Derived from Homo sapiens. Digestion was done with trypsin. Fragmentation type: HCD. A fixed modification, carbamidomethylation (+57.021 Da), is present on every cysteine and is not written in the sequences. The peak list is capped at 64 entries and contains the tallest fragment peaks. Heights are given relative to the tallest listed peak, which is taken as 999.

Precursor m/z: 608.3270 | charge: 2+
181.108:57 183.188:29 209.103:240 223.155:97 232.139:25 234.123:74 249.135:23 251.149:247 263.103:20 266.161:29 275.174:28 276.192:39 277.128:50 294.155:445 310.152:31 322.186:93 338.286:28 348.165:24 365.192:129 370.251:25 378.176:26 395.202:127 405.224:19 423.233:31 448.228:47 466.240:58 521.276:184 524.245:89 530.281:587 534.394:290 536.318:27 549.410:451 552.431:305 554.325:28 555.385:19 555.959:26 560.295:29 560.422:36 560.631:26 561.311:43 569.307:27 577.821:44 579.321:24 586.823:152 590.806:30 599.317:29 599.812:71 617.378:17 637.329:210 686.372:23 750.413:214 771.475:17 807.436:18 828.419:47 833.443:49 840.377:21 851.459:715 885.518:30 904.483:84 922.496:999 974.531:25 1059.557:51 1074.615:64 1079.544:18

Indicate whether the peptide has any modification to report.
Yes, list carbamylation on the N-terminus.

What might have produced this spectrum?
[Carbamyl]-IHATLLEYGR 99%

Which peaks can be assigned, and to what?
- 922.496: y8
- 851.459: y7
- 530.281: y9++
- 294.155: b2
- 209.103: internal HA
- 750.413: y6
- 637.329: y5
- 365.192: b3
- 395.202: y3
- 524.245: y4
- 904.483: y8-H2O
- 599.812: precursor-NH3++
- 466.240: b4
- 181.108: internal HA-CO
- 1059.557: y9
- 833.443: y7-H2O
- 448.228: b4-H2O
- 561.311: b5-H2O
- 423.233: internal HATL
- 310.152: internal HAT
- 599.317: precursor-H2O++
- 266.161: a2
- 378.176: y3-NH3
- 232.139: y2
- 579.321: b5